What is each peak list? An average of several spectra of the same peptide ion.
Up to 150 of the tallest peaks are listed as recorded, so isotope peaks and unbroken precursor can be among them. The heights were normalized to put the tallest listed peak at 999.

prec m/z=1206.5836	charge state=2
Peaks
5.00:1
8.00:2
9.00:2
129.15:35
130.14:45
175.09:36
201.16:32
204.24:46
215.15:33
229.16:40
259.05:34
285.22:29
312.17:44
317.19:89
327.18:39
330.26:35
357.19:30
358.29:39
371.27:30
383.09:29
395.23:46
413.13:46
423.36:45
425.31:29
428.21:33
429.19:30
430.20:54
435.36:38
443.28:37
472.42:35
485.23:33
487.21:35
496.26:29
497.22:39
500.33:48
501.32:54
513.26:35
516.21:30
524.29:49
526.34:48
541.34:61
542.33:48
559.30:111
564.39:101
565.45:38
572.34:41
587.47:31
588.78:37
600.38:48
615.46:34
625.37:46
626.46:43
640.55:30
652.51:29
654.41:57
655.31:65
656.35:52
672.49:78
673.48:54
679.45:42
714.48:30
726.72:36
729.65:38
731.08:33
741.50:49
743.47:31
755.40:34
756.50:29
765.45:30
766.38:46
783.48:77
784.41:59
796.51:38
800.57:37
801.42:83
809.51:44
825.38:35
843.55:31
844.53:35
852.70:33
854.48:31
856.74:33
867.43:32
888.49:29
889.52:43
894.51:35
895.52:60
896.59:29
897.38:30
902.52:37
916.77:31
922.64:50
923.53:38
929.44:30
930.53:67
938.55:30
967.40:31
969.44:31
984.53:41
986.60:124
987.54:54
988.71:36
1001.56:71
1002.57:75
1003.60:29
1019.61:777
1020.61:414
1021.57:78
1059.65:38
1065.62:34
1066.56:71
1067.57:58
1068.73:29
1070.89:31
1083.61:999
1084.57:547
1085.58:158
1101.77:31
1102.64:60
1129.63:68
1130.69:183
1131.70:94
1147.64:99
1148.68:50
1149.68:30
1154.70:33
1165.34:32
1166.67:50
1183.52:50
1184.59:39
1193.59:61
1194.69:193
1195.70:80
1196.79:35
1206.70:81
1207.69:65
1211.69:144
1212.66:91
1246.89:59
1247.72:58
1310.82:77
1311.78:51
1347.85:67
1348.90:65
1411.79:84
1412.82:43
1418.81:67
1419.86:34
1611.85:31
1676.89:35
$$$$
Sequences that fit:
1. SNDLELEEATVQPPPIDEM[+15.9949]LR 0.99
Formula: C102H166N26O39S | Theoretical neutral mass: 2411.1526 Da
Labelled peaks: 317.19 (b3); 430.20 (b4); 435.36 (y3); 541.34 (b5-H2O); 559.30 (b5); 564.39 (y4); 565.45 (y4 M+1); 654.41 (b6-H2O); 655.31 (b6-NH3); 672.49 (b6); 679.45 (y5); 783.48 (b7-H2O); 801.42 (b7); 889.52 (y7); 902.52 (a8); 930.53 (b8); 984.53 (b9-NH3); 986.60 (y8); 987.54 (y8 M+1); 1001.56 (b9); 1065.62 (y9-H2O); 1066.56 (y9-NH3); 1067.57 (y9-NH3 M+1); 1083.61 (y9); 1084.57 (y9 M+1); 1102.64 (b10); 1194.69 (y10-NH3); 1195.70 (y10-NH3 M+1); 1211.69 (y10); 1212.66 (y10 M+1); 1310.82 (y11); 1411.79 (y12); 1412.82 (y12 M+1); 1611.85 (y14)

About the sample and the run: Organism(s): Zea mays. Method used for fragmentation: HCD. Fragment m/z values are accurate only to about 0.5.